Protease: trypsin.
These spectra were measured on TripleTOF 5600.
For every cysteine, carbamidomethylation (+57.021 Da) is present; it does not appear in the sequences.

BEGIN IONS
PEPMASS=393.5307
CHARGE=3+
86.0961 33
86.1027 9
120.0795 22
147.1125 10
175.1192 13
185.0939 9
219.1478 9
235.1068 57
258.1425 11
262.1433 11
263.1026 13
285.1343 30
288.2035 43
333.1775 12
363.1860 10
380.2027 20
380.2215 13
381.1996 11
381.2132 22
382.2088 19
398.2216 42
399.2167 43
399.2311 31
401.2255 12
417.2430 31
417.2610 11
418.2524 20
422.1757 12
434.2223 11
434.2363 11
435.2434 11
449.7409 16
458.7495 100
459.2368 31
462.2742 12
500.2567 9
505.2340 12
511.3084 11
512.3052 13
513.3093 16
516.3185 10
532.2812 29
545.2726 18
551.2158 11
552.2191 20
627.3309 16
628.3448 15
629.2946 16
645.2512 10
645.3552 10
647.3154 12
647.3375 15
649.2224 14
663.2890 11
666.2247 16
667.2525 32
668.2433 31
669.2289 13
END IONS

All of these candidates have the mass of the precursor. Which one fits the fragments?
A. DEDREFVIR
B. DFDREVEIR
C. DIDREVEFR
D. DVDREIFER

B, namely DFDREVEIR. Count of matched b and y ions: 4 for A, 9 for B, 3 for C and 2 for D.

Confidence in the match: very high
Labelled peaks: [(458.7495, "y7^2"), (235.1068, "a2"), (288.2035, "y2"), (86.0961, "Imm-L/I"), (399.2311, "y3-H2O"), (417.2430, "y3"), (532.2812, "y8^2"), (120.0795, "Imm-F"), (449.7409, "y7-H2O^2"), (175.1192, "y1"), (263.1026, "b2"), (401.2255, "y6^2"), (516.3185, "y4"), (645.2512, "b5-H2O"), (645.3552, "y5")]